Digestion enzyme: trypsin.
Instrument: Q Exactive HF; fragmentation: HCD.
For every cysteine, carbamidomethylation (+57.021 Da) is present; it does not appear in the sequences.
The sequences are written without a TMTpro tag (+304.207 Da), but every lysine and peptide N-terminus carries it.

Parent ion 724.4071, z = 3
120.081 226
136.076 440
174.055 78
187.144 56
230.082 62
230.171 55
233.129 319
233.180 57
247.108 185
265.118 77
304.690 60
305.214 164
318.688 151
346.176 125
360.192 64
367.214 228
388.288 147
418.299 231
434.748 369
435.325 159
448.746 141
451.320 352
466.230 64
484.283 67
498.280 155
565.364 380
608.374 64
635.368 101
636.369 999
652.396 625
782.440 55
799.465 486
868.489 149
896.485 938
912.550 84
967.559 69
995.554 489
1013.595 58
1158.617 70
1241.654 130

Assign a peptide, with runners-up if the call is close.
IW[Dioxidation]PYVYTLFSNK
Confidence: 90%

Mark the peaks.
y1 451.320 | y2 565.364 | y3 652.396 | y4 799.465 | y5 912.550 | y6 1013.595 | b1 418.299 | b2 636.369 | b4 896.485 | b5 995.554 | b6 1158.617 | y3-NH3 635.368 | y4-NH3 782.440 | b7-H2O 1241.654 | a2 608.374 | a4 868.489 | a5 967.559 | YT-H2O internal 247.108 | YT internal 265.118 | PYV internal 360.192 | imm(F) 120.081 | imm(Y) 136.076 | cleaved tag 305.214

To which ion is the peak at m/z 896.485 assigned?
At m/z 896.485: b4, corresponding to the first 4 residues (IWPY), charge 1+.

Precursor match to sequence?
With a calculated m/z of 724.4059, the error comes to +1.6 ppm.